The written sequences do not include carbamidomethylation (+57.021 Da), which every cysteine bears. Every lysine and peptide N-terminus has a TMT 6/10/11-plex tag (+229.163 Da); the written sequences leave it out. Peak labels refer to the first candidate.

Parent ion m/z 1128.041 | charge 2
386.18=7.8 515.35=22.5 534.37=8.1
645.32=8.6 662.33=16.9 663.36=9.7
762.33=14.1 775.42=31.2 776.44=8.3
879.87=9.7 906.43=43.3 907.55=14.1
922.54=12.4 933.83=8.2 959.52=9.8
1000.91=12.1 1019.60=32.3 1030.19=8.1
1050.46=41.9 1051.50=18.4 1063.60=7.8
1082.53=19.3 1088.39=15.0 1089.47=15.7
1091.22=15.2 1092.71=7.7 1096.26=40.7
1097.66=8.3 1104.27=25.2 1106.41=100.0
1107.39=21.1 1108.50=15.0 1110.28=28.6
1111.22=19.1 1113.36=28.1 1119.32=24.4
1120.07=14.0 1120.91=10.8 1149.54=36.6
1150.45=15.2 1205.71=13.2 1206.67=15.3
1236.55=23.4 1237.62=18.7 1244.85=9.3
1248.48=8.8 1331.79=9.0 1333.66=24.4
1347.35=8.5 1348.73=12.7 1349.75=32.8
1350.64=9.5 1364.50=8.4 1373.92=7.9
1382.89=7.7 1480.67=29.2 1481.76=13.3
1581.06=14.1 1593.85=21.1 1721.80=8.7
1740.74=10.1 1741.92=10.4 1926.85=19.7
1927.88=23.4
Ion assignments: b2 (386.18), b3 (515.35), y5 (534.37), y6-NH3 (645.32), y6 (662.33), b5 (762.33), y7 (775.42), y7 iso1 (776.44), y8 (906.43), y8 iso1 (907.55), b6 (922.54), y9 (1019.60), b7 (1050.46), b7 iso1 (1051.50), y10 (1106.41), y10 iso1 (1107.39), parent-H2O++ (1119.32), b8 (1149.54), b8 iso1 (1150.45), y11 (1205.71), b9 (1236.55), b9 iso1 (1237.62), y12 (1333.66), b10 (1349.75), b10 iso1 (1350.64), b11 (1480.67), b11 iso1 (1481.76), b12 (1593.85), b13 (1721.80), y15 (1740.74), y15 iso1 (1741.92), y17 (1926.85), y17 iso1 (1927.88)
Top hit: VGECSCQVSLMLQNSSAR
Reliability: high
Runners-up: none close
Mods: only the fixed ones; Calculated monoisotopic mass: 2254.0707 Da; Intensity explained: 63%; Bond coverage: 12 of 17; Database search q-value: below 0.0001; Species: Homo sapiens; Observed mass: 2254.067 Da; Stretches of unproven order: C4-S5, N14-R18

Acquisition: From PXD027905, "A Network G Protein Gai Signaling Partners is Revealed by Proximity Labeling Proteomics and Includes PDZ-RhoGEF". The sample was prepared from Homo sapiens. Protease: trypsin. Instrument and fragmentation method: Orbitrap Fusion, CID. Fragment m/z values are accurate only to about 0.5.